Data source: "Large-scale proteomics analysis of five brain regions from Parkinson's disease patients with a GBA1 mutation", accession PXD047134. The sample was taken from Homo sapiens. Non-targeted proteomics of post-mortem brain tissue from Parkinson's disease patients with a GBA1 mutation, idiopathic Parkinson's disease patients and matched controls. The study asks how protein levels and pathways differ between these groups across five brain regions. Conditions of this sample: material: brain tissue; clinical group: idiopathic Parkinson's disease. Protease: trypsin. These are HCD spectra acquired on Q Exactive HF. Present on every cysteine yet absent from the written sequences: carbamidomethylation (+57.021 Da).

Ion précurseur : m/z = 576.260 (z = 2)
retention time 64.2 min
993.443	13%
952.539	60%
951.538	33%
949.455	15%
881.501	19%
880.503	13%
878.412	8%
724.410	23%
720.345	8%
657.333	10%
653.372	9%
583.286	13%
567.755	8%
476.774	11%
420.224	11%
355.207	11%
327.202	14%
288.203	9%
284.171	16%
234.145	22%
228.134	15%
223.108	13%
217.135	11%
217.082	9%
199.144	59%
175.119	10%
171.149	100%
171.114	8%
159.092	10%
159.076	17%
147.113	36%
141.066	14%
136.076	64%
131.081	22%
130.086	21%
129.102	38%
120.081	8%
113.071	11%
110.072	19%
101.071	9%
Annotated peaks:
- 147.113: y1 +K
- 234.145: y2 +S
- 420.224: y3 +W
- 583.286: y4 +Y
- 720.345: y5 +H
- 878.412: y7 +GT
- 993.443: y8 +D
- 159.076: b2 +GT
- 129.102: y1-18
- 130.086: y1-17
- 141.066: b2-18
- 131.081: a2
- 110.072: H immonium
- 136.076: Y immonium
- 159.092: W immonium
Match: GTDGTHYWSK 99%
Modified residues: none | Molecular formula: C51H70N14O17 | Share of listed intensity explained: 39% | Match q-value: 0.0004 | From protein: Dihydropyrimidinase-related protein 1 (CRMP1, Q14194) | Precursor neutral mass: 1150.505 Da | Cleavage: one end was not made by the enzyme | Residues whose order the peaks leave open: G1-T2, G4-T5